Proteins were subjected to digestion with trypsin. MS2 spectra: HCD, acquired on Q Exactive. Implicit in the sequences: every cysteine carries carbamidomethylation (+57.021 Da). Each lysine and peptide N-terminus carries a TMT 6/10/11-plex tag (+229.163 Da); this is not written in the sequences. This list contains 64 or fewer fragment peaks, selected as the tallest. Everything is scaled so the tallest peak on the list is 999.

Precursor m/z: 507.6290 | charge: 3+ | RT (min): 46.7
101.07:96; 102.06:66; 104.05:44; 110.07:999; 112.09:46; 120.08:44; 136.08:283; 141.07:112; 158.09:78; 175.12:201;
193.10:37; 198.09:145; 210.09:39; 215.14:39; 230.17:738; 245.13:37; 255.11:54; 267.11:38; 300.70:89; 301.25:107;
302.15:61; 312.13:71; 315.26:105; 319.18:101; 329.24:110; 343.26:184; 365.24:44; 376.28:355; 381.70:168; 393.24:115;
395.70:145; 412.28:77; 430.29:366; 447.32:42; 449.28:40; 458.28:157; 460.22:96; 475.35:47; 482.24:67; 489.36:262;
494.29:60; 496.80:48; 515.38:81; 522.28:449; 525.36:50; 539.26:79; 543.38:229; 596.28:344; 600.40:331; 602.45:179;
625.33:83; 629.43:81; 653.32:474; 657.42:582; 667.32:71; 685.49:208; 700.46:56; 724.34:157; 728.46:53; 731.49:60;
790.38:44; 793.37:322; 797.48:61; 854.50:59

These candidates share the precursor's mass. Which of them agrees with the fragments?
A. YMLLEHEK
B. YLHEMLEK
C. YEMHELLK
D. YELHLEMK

The answer is C, YEMHELLK. A count of matched b and y ions gives 2 for A, 2 for B, 10 for C and 3 for D.

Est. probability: 0.99
Fragment annotation: 110.07: imm(H), 230.17: intact tag, 653.32: b3+, 522.28: b2+, 376.28: y1+, 136.08: imm(Y), 489.36: y2+, 602.45: y3+, 395.70: b4++, 393.24: b1+, 460.22: b5++, 625.33: a3+, 102.06: imm(E), 731.49: y4+, 494.29: a2+, 790.38: b4+, 365.24: a1+, 104.05: imm(M)